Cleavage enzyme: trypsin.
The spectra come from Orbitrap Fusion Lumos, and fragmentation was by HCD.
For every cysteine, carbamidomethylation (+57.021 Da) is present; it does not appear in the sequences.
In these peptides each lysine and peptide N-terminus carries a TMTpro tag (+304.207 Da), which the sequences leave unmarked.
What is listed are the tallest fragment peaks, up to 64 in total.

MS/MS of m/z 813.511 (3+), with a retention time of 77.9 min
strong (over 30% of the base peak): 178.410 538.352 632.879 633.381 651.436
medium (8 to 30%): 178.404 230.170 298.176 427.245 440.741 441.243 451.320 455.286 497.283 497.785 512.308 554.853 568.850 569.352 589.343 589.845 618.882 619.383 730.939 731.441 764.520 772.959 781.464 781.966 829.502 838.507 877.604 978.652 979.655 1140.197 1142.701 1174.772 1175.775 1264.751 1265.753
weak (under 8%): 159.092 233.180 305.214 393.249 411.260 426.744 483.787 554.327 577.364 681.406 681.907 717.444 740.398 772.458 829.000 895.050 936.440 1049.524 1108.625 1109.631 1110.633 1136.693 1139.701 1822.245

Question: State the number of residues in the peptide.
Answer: 14 residues.

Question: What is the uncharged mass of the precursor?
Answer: The value is 2437.511 Da, the product of (m/z − 1.00728) and 3.

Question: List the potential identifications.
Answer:
1) KGDNLQPVTLILSK 0.99

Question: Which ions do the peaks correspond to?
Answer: 451.32 y1, 538.35 y2, 651.44 y3, 764.52 y4, 877.60 y5, 978.65 y6, 1174.77 y8, 455.29 b3²⁺, 512.31 b4²⁺, 1136.69 b5, 568.85 b5²⁺, 1264.75 b6, 632.88 b6²⁺, 681.41 b7²⁺, 730.94 b8²⁺, 781.46 b9²⁺, 772.46 b9-H2O²⁺, 829.00 b10-H2O²⁺, 298.18 int(PVT), 411.26 int(PVTL), 305.21 cleaved tag, 569.35 b5²⁺ isotope, 681.91 b7²⁺ isotope, 781.97 b9²⁺ isotope, 979.66 y6 isotope, 1175.78 y8 isotope, 1265.75 b6 isotope

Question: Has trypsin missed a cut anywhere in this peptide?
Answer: 1, C-terminal to K1.

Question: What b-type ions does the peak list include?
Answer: b3, b4, b5, b6, b7, b8 and b9.